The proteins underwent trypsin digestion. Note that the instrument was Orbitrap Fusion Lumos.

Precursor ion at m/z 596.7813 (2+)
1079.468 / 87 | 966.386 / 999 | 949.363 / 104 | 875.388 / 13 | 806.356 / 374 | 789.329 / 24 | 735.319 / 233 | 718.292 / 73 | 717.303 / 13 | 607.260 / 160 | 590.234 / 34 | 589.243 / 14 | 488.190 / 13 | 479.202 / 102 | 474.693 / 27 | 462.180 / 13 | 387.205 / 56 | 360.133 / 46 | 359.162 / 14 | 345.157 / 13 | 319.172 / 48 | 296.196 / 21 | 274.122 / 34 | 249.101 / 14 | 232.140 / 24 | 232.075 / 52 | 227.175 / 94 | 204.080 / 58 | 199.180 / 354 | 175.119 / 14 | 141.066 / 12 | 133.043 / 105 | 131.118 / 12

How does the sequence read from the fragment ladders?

The precursor at m/z 596.7813, charge 2+, has a neutral mass of 1191.548 Da.

y series, C-terminal end first, starting from the mass of water plus a proton (19.018):
y1 175.119: +156.101 = R
y2 232.140: +57.021 = G
y3 319.172: +87.032 = S
y4 479.202: +160.030 = C(+57.02)
y5 607.260: +128.058 = Q
y6 735.319: +128.059 = Q
y7 806.356: +71.037 = A
y8 966.386: +160.030 = C(+57.02)
y9 1079.468: +113.082 = L/I
From the final y ion to the whole peptide (MH+): 113.09 = L/I

b series, N-terminal end first, starting from the mass of a proton (1.007):
b2 227.175: +226.168 = a gap consistent with L/I + L/I
b3 387.205: +160.030 = C(+57.02)

matched_peptide = IIC[Carbamidomethyl]AQQC[Carbamidomethyl]SGR; calculated_mass = 1191.549 Da. Note that the steps do not separate L from I.

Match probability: 0.99
Explained peaks: immonium C(cam) at 133.043, y_1 at 175.119, a_2 at 199.180, int. C[Carbamidomethyl]A-CO at 204.080, b_2 at 227.175, int. C[Carbamidomethyl]A at 232.075, y_2 at 232.140, int. IC[Carbamidomethyl] at 274.122, y_3 at 319.172, int. IC[Carbamidomethyl]A at 345.157, y_6-H2O 2+ at 359.162, int. C[Carbamidomethyl]AQ at 360.133, b_3 at 387.205, y_4-NH3 at 462.180, y_8-H2O 2+ at 474.693, y_4 at 479.202, int. C[Carbamidomethyl]AQQ at 488.190, y_5-NH3 at 590.234, y_5 at 607.260, y_6-H2O at 717.303, y_6-NH3 at 718.292, y_6 at 735.319, y_7-NH3 at 789.329, y_7 at 806.356, y_8-NH3 at 949.363, y_8 at 966.386, y_9 at 1079.468